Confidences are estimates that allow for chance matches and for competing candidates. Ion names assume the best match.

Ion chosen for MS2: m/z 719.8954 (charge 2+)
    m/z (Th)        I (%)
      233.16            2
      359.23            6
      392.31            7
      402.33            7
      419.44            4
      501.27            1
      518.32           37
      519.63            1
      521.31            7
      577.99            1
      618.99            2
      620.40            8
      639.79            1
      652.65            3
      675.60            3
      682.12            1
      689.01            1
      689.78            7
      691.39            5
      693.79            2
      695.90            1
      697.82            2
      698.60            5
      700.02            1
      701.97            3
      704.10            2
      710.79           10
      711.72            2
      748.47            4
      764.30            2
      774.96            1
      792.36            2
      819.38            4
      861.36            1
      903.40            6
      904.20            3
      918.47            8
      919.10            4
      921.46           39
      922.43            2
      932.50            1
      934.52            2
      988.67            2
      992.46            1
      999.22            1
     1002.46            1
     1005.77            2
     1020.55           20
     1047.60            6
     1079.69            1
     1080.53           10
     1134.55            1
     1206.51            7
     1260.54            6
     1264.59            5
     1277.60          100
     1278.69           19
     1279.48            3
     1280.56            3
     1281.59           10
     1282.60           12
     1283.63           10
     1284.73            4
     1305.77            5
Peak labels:
518.32: y4
748.47: y6 +TE
819.38: y7 +A
918.47: y8 +V
1047.60: y9 +E
392.31: b1 +[TMTpro]-S
521.31: b2 +E
620.40: b3 +V
691.39: b4 +A
792.36: b5 +T
921.46: b6 +E
1020.55: b7 +V
1264.59: b9 +PF
903.40: b6-H2O
710.79: prec-H2O 2+
904.20: b6-H2O iso1
922.43: b6 iso1
Peptide call: [TMTpro]-SEVATEVPFR 99%
Modified residues: a TMTpro tag on the N-terminus
Monoisotopic mass: 1437.7788 Da
Share of listed intensity explained: 39%
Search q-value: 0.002
Species: Mus musculus
Termini: one end was not made by the enzyme
Order taken from the database: P8-F9

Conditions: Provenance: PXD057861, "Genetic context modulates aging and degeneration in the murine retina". Sampled organism(s): Mus musculus. Sample details: material: retina; mixed conditions: nine mouse strains at 4, 12 and 18 months, both sexes, plus pooled carrier channel. Proteolysis was carried out with trypsin. The peptide ions were fragmented by CID; the mass spectrometer was Orbitrap Eclipse. Low-resolution MS/MS; allow 0.5 m/z on fragment masses.